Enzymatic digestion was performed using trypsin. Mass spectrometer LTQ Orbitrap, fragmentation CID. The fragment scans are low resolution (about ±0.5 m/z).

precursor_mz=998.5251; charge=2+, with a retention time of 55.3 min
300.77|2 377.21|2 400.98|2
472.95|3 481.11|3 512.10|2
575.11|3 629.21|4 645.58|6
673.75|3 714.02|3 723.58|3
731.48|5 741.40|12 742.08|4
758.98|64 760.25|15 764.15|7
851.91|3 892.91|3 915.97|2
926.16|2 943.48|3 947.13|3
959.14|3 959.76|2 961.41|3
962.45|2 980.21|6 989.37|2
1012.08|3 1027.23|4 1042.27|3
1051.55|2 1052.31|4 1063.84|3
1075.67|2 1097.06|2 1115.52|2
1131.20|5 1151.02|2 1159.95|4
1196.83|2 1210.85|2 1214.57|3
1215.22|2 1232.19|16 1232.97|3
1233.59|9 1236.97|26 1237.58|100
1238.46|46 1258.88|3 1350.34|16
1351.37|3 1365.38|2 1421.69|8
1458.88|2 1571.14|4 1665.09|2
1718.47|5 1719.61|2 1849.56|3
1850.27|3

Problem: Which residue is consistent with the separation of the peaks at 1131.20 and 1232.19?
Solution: Gap 100.99: threonine (T), residue mass 101.05.

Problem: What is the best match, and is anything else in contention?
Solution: GLQFEALPQFTPELFMK (99%)

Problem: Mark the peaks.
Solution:
b5: 575.11
b7-NH3: 742.08
b7: 758.98
y6: 764.15
parent-H2O++: 989.37
y8: 1012.08
b10: 1131.20
b11-NH3: 1215.22
b11: 1232.19
y10: 1237.58
y10 iso1: 1238.46
y11: 1350.34
y11 iso1: 1351.37
b15: 1718.47
b15 iso1: 1719.61
b16: 1849.56

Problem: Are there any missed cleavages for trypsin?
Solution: None.

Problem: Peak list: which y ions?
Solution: y6, y8, y10 and y11.

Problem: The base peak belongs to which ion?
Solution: m/z 1237.58 = y10; the last 10 residues (PQFTPELFMK), charge 1+.

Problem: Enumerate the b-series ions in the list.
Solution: b5, b7, b10, b11, b15 and b16.